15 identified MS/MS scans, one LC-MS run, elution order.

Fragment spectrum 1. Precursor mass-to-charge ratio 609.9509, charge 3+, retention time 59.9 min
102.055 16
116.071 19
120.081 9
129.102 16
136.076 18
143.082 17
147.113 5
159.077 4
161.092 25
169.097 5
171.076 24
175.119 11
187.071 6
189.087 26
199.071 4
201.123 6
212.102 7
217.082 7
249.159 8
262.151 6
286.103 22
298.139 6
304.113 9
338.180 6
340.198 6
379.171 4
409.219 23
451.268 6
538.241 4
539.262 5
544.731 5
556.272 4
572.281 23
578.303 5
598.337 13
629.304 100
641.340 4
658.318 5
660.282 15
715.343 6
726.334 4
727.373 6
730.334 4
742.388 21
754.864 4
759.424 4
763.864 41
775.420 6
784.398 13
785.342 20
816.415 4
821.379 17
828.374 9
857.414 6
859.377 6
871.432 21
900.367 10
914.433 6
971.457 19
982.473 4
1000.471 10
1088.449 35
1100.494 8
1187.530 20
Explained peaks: 175.12 -> y1 +R, 338.18 -> y2 +Y, 451.27 -> y3 +L, 598.34 -> y4 +F, 727.37 -> y5 +E, 784.40 -> y6 +G, 871.43 -> y7 +S, 1000.47 -> y8 +E, 821.38 -> y14^2, 187.07 -> b2 +GE, 660.28 -> b6, 379.17 -> b7^2 +P, 828.37 -> b8 +A, 982.47 -> y8-H2O, 298.14 -> b3-NH3, 159.08 -> a2, 102.06 -> imm(E), 120.08 -> imm(F), 136.08 -> imm(Y)
Sequences that fit:
#1 GEKSEEPAESGEFLYR (confidence 0.99)
PTMs: none
Intensity explained: 24%
Taxon: Rhizobium johnstonii
Observed mass: 1826.831 Da
Further peaks fit a co-eluting peptide: STDPNKSEGGDLGYFSR, 3+, precursor 610.61. Ions: 189.09 -> b2, 262.15 -> y2, 304.11 -> b3, 409.22 -> y3, 572.28 -> y4, 629.30 -> y5, 730.33 -> b7, 742.39 -> y6, 857.41 -> y7, 859.38 -> b8, 914.43 -> y8, 971.46 -> y9, 1088.45 -> b11, 1100.49 -> y10, 1187.53 -> y11

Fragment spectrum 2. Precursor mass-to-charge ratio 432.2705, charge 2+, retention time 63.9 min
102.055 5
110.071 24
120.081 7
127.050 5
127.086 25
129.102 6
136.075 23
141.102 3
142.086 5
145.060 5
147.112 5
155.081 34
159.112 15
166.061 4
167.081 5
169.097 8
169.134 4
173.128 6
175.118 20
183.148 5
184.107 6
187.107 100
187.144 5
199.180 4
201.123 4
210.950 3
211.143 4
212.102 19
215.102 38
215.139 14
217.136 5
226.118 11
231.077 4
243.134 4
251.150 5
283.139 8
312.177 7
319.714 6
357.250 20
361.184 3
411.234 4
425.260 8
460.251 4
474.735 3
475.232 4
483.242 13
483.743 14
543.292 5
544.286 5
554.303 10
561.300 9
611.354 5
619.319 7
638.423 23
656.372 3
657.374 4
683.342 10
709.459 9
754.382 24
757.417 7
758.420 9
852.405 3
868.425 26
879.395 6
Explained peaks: 147.11 -> y1 +K, 357.25 -> y3 +PL, 638.42 -> y6 +PAI, 319.71 -> y6^2, 709.46 -> y7 +A, 155.08 -> b2 +GP, 226.12 -> b3 +A, 129.10 -> y1-H2O, 127.09 -> a2
Sequences that fit:
#1 GPAPAIPLK (confidence 0.98)
PTMs: none
Intensity explained: 20%
Observed mass: 862.526 Da
Further peaks fit a co-eluting peptide: DVLPNAEELHR, 3+, precursor 431.56. Ions: 175.12 -> y1, 215.10 -> b2, 312.18 -> y2, 425.26 -> y3, 554.30 -> y4, 683.34 -> y5, 754.38 -> y6, 868.43 -> y7

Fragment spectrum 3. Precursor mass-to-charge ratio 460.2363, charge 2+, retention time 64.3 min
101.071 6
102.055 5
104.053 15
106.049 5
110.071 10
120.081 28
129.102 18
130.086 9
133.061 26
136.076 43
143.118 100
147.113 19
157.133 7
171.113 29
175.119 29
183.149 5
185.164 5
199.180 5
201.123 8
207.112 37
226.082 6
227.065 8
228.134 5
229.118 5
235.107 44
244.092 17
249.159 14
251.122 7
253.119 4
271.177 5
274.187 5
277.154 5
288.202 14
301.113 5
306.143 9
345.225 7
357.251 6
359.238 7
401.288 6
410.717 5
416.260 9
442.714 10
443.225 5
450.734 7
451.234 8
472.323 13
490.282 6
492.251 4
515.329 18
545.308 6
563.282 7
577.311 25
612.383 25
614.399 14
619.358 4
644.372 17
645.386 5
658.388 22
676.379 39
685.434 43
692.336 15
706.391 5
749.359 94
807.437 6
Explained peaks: 175.12 -> y1 +R, 288.20 -> y2 +L, 359.24 -> y3 +A, 490.28 -> y4 +M, 577.31 -> y5 +S, 692.34 -> y6 +D, 749.36 -> y7 +G, 171.11 -> b2 +GL, 228.13 -> b3 +G, 271.18 -> y2-NH3, 143.12 -> a2, 451.23 -> prec-H2O^2, 104.05 -> imm(M)
Sequences that fit:
#1 GLGDSMALR (confidence 0.99)
PTMs: none
Intensity explained: 35%
Observed mass: 918.458 Da
Further peaks fit a co-eluting peptide: AYAVVQLR, 2+, precursor 460.27. Ions: 235.11 -> b2, 306.14 -> b3, 416.26 -> y3, 515.33 -> y4, 614.40 -> y5, 685.43 -> y6

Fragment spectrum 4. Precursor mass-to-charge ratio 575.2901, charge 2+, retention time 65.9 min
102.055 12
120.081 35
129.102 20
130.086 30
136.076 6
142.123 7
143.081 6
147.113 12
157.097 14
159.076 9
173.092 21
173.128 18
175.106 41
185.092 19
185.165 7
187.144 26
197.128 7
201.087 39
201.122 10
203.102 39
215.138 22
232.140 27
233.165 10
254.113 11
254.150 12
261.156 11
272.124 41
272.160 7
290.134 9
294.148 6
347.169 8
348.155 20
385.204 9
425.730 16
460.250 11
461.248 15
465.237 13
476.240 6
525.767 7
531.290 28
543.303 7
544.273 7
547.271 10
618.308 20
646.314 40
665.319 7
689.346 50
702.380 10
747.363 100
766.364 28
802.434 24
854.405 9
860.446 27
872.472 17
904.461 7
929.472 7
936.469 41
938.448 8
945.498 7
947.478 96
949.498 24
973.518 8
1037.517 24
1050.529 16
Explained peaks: 232.14 -> y2 +GR, 347.17 -> y3 +D, 460.25 -> y4 +I, 531.29 -> y5 +A, 646.31 -> y6 +D, 747.36 -> y7 +T, 860.45 -> y8 +L, 947.48 -> y9 +S, 203.10 -> b2 +TT, 290.13 -> b3 +S, 929.47 -> y9-H2O, 465.24 -> y9-H2O^2, 185.09 -> b2-H2O, 272.12 -> b3-H2O, 385.20 -> b4-H2O, 175.11 -> a2, 173.13 -> internal SL-CO, 201.12 -> internal SL
Sequences that fit:
#1 TTSLTDAIDGR (confidence 0.99)
PTMs: none
Intensity explained: 43%
Observed mass: 1148.566 Da
Further peaks fit a co-eluting peptide: ITGITEEIM(ox)K, 2+, precursor 575.80. Ions: 147.11 -> y1, 215.14 -> b2, 272.16 -> b3, 294.15 -> y2, 665.32 -> y5, 766.36 -> y6, 936.47 -> y8, 1037.52 -> y9

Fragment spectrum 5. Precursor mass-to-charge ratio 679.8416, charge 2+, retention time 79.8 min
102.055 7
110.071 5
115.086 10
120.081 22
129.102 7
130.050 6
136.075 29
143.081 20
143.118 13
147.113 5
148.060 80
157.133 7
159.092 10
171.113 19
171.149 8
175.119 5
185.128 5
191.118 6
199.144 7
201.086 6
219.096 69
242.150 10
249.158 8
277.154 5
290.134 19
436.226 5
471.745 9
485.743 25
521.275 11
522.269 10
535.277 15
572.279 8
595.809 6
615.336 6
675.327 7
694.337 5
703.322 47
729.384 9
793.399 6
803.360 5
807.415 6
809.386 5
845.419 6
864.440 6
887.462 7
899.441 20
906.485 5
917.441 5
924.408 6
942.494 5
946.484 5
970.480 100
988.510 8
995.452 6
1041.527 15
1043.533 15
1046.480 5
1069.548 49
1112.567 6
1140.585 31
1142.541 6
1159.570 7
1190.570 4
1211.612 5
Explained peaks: 148.06 -> y1 +E, 219.10 -> y2 +A, 290.13 -> y3 +A, 277.15 -> b2 +YL, 572.28 -> b5 +TGH, 703.32 -> b6 +M, 899.44 -> b8 +PV, 970.48 -> b9 +A, 485.74 -> b9^2, 1069.55 -> b10 +V, 535.28 -> b10^2, 1140.59 -> b11 +A, 1211.61 -> b12 +A, 130.05 -> y1-H2O, 201.09 -> y2-H2O, 249.16 -> a2, 675.33 -> a6, 115.09 -> internal AA-CO, 143.08 -> internal AA, 143.12 -> internal VA-CO, 171.11 -> internal VA, 242.15 -> internal AVA, 102.06 -> imm(E), 110.07 -> imm(H), 136.08 -> imm(Y)
Sequences that fit:
#1 YLTGHMPVAVAAE (confidence 0.99)
PTMs: none
Intensity explained: 68%
Observed mass: 1357.669 Da

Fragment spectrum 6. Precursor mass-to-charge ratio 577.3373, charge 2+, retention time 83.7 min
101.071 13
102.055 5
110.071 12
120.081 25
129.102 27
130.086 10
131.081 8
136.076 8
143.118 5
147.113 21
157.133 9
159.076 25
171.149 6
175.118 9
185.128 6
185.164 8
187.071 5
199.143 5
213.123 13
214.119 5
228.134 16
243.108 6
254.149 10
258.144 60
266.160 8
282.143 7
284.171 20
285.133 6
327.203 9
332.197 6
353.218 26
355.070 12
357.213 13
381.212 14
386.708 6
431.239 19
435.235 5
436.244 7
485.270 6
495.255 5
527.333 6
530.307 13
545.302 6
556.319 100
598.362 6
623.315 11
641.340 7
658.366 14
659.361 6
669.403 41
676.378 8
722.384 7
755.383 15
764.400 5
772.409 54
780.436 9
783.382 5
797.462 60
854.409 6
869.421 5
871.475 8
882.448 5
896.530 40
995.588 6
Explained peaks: 175.12 -> y1 +R, 556.32 -> y5, 669.40 -> y6 +L, 797.46 -> y7 +Q, 896.53 -> y8 +V, 159.08 -> b2 +SA, 258.14 -> b3 +V, 357.21 -> b4 +V, 485.27 -> b5 +Q, 780.44 -> y7-NH3, 131.08 -> a2, 171.15 -> internal VV-CO, 199.14 -> internal VV, 228.13 -> internal VQ, 327.20 -> internal VVQ, 101.07 -> imm(Q)
Sequences that fit:
#1 SAVVQLPGLNR (confidence 0.99)
PTMs: none
Intensity explained: 45%
Observed mass: 1152.660 Da

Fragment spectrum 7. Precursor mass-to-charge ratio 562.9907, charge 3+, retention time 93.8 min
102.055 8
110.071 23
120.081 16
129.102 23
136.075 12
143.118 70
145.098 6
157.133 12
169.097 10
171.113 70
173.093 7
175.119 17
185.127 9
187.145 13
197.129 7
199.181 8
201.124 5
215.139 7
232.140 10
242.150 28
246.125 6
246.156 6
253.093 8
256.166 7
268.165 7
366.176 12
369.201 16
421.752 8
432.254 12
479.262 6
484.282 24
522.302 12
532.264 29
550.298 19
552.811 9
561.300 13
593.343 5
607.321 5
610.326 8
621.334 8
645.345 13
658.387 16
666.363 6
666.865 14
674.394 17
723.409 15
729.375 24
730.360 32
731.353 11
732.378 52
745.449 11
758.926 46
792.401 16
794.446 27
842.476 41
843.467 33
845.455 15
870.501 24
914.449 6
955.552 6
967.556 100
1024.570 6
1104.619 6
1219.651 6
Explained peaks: 175.12 -> y1 +R, 232.14 -> y2 +G, 432.25 -> y4 +SL, 561.30 -> y5 +E, 870.50 -> y8 +PVI, 967.56 -> y9 +P, 484.28 -> y9^2, 1104.62 -> y10 +H, 552.81 -> y10^2, 1219.65 -> y11 +D, 610.33 -> y11^2, 666.87 -> y12^2 +L, 723.41 -> y13^2 +L, 758.93 -> y14^2 +A, 794.45 -> y15^2 +A, 171.11 -> b2 +VA, 242.15 -> b3 +A, 143.12 -> a2, 157.13 -> internal AL-CO, 185.13 -> internal AL, 197.13 -> internal PV, 201.12 -> internal SL, 253.09 -> internal DH, 256.17 -> internal AAL, 366.18 -> internal LDH, 479.26 -> internal LLDH, 102.06 -> imm(E), 110.07 -> imm(H)
Sequences that fit:
#1 VAALLDHPPVIESLGR (confidence 0.99)
PTMs: none
Intensity explained: 53%
Observed mass: 1685.950 Da
Further peaks fit a co-eluting peptide: KATLAEDLLSLYHGR, 3+, precursor 562.98. Ions: 369.20 -> y3, 532.26 -> y4, 645.35 -> y5, 729.38 -> b7, 732.38 -> y6, 955.55 -> b9

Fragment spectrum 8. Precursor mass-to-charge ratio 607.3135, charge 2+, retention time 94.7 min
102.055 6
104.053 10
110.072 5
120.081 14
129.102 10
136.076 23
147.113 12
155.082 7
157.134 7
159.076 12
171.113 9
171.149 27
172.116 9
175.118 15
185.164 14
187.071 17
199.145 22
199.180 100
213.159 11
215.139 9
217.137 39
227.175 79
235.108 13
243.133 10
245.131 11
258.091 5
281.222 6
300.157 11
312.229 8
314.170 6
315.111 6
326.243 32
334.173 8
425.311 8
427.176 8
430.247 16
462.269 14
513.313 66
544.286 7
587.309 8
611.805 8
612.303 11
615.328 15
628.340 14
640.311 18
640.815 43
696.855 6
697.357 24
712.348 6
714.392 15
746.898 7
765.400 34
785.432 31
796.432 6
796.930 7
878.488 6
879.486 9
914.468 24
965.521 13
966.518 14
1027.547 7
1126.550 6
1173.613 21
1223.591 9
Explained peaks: 147.11 -> y1 +K, 430.25 -> y3 +PW, 544.29 -> y4 +N, 615.33 -> y5 +A, 714.39 -> y6 +V, 785.43 -> y7 +A, 914.47 -> y8 +E, 1027.55 -> y9 +L, 187.07 -> b2 +DA, 300.16 -> b3 +L, 129.10 -> y1-H2O, 697.36 -> y6-NH3, 159.08 -> a2, 102.06 -> imm(E)
Sequences that fit:
#1 DALEAVANPWK (confidence 0.99)
PTMs: none
Intensity explained: 20%
Observed mass: 1212.612 Da
Further peaks fit a co-eluting peptide: LIVVIGPC(cam)SIHDPVAAR, 3+, precursor 606.34. Ions: 175.12 -> y1, 227.18 -> b2, 326.24 -> b3, 425.31 -> b4, 513.31 -> y5, 628.34 -> y6, 765.40 -> y7, 878.49 -> y8, 965.52 -> y9

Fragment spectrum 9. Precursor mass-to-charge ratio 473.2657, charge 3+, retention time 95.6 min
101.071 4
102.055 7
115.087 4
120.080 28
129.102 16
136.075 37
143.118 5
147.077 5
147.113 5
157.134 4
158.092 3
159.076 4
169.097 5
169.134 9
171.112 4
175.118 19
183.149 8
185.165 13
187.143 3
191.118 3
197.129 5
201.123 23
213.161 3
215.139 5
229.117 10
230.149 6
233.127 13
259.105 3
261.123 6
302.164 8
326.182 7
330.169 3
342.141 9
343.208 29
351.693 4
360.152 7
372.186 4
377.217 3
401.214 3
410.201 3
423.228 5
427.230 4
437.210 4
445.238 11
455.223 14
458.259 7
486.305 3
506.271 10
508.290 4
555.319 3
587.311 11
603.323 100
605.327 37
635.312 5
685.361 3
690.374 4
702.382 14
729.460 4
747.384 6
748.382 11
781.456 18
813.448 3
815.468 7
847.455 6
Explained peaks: 175.12 -> y1 +R, 343.21 -> y3 +PA, 506.27 -> y4 +Y, 603.32 -> y5 +P, 302.16 -> y5^2, 229.12 -> b2 +DL, 330.17 -> b3 +T, 458.26 -> b4 +K, 605.33 -> b5 +F, 702.38 -> b6 +P, 351.69 -> b6^2, 815.47 -> b7 +I, 158.09 -> y1-NH3, 326.18 -> y3-NH3, 587.31 -> b5-H2O, 201.12 -> a2, 169.10 -> internal PA, 187.14 -> internal LT-CO, 197.13 -> internal LT-H2O, 215.14 -> internal LT, 230.15 -> internal TK, 233.13 -> internal PY-CO, 261.12 -> internal PY, 377.22 -> internal TKF, 486.31 -> internal KFPI, 120.08 -> imm(F), 136.08 -> imm(Y)
Sequences that fit:
#1 DLTKFPIPYPAR (confidence 0.99)
PTMs: none
Intensity explained: 64%
Taxon: Rhizobium johnstonii
Observed mass: 1416.775 Da

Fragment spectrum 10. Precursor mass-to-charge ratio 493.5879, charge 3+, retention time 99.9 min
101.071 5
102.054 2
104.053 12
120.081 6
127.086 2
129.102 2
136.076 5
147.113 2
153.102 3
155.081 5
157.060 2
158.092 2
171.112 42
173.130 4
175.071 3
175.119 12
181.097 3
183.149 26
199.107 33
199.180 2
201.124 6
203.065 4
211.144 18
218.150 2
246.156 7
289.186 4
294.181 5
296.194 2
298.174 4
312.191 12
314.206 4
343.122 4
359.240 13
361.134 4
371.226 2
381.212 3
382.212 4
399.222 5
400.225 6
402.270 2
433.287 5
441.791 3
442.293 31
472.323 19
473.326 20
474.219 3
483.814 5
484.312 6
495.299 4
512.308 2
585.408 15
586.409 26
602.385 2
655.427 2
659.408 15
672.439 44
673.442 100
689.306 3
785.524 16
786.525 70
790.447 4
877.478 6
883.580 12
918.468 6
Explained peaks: 147.11 -> y1 +K, 218.15 -> y2 +A, 289.19 -> y3 +A, 402.27 -> y4 +L, 602.39 -> y6 +SL, 659.41 -> y7 +G, 790.45 -> y8 +M, 877.48 -> y9 +S, 203.07 -> b2 +SD, 361.13 -> b4 +SA, 474.22 -> b5 +L, 689.31 -> b7 +QS, 129.10 -> y1-H2O, 201.12 -> y2-NH3, 343.12 -> b4-H2O, 175.07 -> a2, 101.07 -> imm(Q), 104.05 -> imm(M)
Sequences that fit:
#1 SDSALQSMGSLLAAK (confidence 0.90)
PTMs: none
Intensity explained: 12%
Observed mass: 1477.742 Da
Further peaks fit a co-eluting peptide: TPLSLLLAR, 2+, precursor 492.32. Ions: 175.12 -> y1, 199.11 -> b2, 246.16 -> y2, 312.19 -> b3, 359.24 -> y3, 399.22 -> b4, 472.32 -> y4, 512.31 -> b5, 585.41 -> y5, 672.44 -> y6, 785.52 -> y7

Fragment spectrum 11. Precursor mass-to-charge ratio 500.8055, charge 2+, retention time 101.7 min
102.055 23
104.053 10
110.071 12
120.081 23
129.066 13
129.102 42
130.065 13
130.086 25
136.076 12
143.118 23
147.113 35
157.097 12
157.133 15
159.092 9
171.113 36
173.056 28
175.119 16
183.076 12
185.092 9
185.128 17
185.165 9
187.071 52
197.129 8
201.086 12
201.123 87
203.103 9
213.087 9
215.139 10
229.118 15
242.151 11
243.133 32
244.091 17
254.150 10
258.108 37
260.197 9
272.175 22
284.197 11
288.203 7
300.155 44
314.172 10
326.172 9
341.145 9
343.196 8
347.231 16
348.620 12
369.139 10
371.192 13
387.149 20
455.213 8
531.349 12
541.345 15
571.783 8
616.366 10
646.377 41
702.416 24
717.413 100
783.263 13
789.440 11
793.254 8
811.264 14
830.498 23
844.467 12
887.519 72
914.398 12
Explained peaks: 147.11 -> y1 +K, 260.20 -> y2 +L, 347.23 -> y3 +S, 531.35 -> y5 +AL, 646.38 -> y6 +D, 717.41 -> y7 +A, 830.50 -> y8 +I, 887.52 -> y9 +G, 171.11 -> b2 +LG, 284.20 -> b3 +I, 129.10 -> y1-H2O, 130.09 -> y1-NH3, 143.12 -> a2, 242.15 -> internal GIA, 258.11 -> internal ADA, 300.16 -> internal IAD, 371.19 -> internal IADA
Sequences that fit:
#1 LGIADALSLK (confidence 0.99)
PTMs: none
Intensity explained: 43%
Observed mass: 999.596 Da

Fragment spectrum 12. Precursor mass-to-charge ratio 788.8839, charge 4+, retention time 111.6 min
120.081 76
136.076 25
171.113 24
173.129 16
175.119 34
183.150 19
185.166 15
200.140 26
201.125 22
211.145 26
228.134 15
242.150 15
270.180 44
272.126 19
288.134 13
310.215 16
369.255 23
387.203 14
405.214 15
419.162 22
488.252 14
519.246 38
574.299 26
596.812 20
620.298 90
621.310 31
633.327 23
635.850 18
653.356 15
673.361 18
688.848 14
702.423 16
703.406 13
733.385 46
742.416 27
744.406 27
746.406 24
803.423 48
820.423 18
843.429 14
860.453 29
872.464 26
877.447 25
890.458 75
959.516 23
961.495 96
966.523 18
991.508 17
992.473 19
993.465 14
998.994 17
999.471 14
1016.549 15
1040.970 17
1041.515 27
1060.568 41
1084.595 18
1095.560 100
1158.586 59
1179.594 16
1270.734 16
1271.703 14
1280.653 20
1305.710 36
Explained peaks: 175.12 -> y1 +R, 519.25 -> y4 +ENT, 620.30 -> y5 +T, 733.39 -> y6 +L, 820.42 -> y7 +S, 877.45 -> y8 +G, 992.47 -> y9 +D, 1040.97 -> y18^2, 405.21 -> b4, 860.45 -> b8, 959.52 -> b9 +V, 288.13 -> b3-H2O, 387.20 -> b4-H2O, 843.43 -> b8-NH3, 120.08 -> imm(F)
Sequences that fit:
#1 FGTVLENVVLNESREPDFNDGSLTENTR (confidence 0.90)
PTMs: none
Intensity explained: 27%
Observed mass: 3151.506 Da
Further peaks fit a co-eluting peptide: LVRPEELEEPLVASGLEITDR, 3+, precursor 789.09. Ions: 746.41 -> y6, 803.42 -> y7, 890.46 -> y8, 961.50 -> y9, 966.52 -> b8, 1060.57 -> y10, 1305.71 -> b11

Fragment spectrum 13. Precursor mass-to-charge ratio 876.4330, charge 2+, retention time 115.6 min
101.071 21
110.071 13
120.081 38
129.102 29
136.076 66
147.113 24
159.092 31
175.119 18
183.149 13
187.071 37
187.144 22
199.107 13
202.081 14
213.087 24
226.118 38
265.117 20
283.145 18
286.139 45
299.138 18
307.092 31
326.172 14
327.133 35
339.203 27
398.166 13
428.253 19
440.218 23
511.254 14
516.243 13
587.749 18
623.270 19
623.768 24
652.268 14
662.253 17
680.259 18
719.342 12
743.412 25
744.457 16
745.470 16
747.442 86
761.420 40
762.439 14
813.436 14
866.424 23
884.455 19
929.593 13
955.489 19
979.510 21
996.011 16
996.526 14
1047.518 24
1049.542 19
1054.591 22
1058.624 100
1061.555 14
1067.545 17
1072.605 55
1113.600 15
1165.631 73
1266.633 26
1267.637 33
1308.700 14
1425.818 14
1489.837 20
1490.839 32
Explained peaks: 175.12 -> y1 +R, 719.34 -> y6, 866.42 -> y7 +F, 979.51 -> y8 +L, 187.14 -> a2, 101.07 -> imm(Q), 120.08 -> imm(F)
Sequences that fit:
#1 TISDQDILFLGDC(cam)VR (confidence 0.90)
PTMs: carbamidomethylation on C13
Intensity explained: 10%
Observed mass: 1750.851 Da

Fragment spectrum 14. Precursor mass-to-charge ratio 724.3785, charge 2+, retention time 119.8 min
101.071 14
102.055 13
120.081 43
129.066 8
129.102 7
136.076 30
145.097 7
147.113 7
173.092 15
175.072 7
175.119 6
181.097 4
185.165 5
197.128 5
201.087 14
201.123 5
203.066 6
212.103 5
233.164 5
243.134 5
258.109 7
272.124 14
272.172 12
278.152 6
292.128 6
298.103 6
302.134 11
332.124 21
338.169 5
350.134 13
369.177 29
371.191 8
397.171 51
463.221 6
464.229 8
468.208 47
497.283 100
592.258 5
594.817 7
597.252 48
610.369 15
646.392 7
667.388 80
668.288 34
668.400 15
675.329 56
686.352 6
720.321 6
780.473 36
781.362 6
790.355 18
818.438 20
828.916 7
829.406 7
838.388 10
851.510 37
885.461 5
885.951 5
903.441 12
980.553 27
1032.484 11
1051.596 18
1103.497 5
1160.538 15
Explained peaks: 175.12 -> y1 +R, 272.17 -> y2 +P, 497.28 -> y4 +PQ, 610.37 -> y5 +I, 667.39 -> y6 +G, 780.47 -> y7 +L, 851.51 -> y8 +A, 980.55 -> y9 +E, 1051.60 -> y10 +A, 298.10 -> b3 +(pyro)-QAD, 397.17 -> b4 +V, 468.21 -> b5 +A, 597.25 -> b6 +E, 668.29 -> b7 +A, 838.39 -> b9 +LG, 369.18 -> a4, 173.09 -> internal AE-CO, 201.09 -> internal AE, 272.12 -> internal AEA, 371.19 -> internal VAEA, 101.07 -> imm(Q), 102.06 -> imm(E)
Sequences that fit:
#1 (pyro)-QADVAEALGIPQPR (confidence 0.99)
PTMs: cyclisation to pyroglutamate on the N-terminus
Intensity explained: 59%
Observed mass: 1446.742 Da
Further peaks fit a co-eluting peptide: DSFLEQYQGAELDPNWMK, 3+, precursor 724.33. Ions: 147.11 -> y1, 203.07 -> b2, 278.15 -> y2, 350.13 -> b3, 463.22 -> b4, 464.23 -> y3, 592.26 -> b5, 675.33 -> y5, 720.32 -> b6, 790.36 -> y6, 903.44 -> y7, 1032.48 -> y8, 1160.54 -> y10

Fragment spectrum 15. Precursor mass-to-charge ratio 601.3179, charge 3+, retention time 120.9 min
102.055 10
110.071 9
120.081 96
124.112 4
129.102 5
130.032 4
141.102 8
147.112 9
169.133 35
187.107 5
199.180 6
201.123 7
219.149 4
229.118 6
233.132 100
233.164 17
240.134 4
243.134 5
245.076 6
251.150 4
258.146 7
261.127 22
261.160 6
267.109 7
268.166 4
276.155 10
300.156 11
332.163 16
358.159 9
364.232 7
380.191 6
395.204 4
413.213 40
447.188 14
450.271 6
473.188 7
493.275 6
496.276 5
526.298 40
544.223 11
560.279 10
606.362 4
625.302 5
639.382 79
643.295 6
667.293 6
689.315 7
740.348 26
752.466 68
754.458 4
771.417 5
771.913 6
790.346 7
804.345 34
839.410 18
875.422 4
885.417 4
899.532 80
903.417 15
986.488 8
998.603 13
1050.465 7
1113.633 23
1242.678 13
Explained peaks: 147.11 -> y1 +K, 276.16 -> y2 +E, 413.21 -> y3 +H, 526.30 -> y4 +L, 639.38 -> y5 +L, 752.47 -> y6 +I, 899.53 -> y7 +F, 450.27 -> y7^2, 998.60 -> y8 +V, 1113.63 -> y9 +D, 1242.68 -> y10 +E, 771.42 -> y13^2 +ADL, 261.13 -> b2 +M(ox)I, 332.16 -> b3 +A, 447.19 -> b4 +D, 560.28 -> b5 +L, 689.32 -> b6 +E, 804.35 -> b7 +D, 903.42 -> b8 +V, 129.10 -> y1-H2O, 258.15 -> y2-H2O, 395.20 -> y3-H2O, 268.17 -> b3-CH4SO, 496.28 -> b5-CH4SO, 740.35 -> b7-CH4SO, 839.41 -> b8-CH4SO, 986.49 -> b9-CH4SO, 233.13 -> a2, 875.42 -> a8, 201.12 -> internal DL-CO, 229.12 -> internal DL, 233.16 -> internal FI-CO, 243.13 -> internal LE, 245.08 -> internal ED, 251.15 -> internal LH, 261.16 -> internal FI, 267.11 -> internal HE, 300.16 -> internal IAD, 358.16 -> internal DLE, 364.23 -> internal LLH, 380.19 -> internal LHE, 473.19 -> internal DLED, 493.28 -> internal LLHE, 102.06 -> imm(E), 110.07 -> imm(H), 120.08 -> imm(F), 771.91 -> y13^2 13C
Sequences that fit:
#1 M(ox)IADLEDVFILLHEK (confidence 0.99)
PTMs: oxidation on M1
Intensity explained: 88%
Observed mass: 1800.932 Da

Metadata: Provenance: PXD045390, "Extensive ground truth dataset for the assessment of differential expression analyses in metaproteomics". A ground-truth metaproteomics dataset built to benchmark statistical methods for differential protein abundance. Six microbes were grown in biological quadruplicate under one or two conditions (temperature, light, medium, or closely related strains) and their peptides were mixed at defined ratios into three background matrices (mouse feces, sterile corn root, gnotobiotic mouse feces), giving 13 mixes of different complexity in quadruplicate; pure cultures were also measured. Digestion protease: trypsin. The mass spectrometer used was Orbitrap Exploris 480, with HCD as the fragmentation method.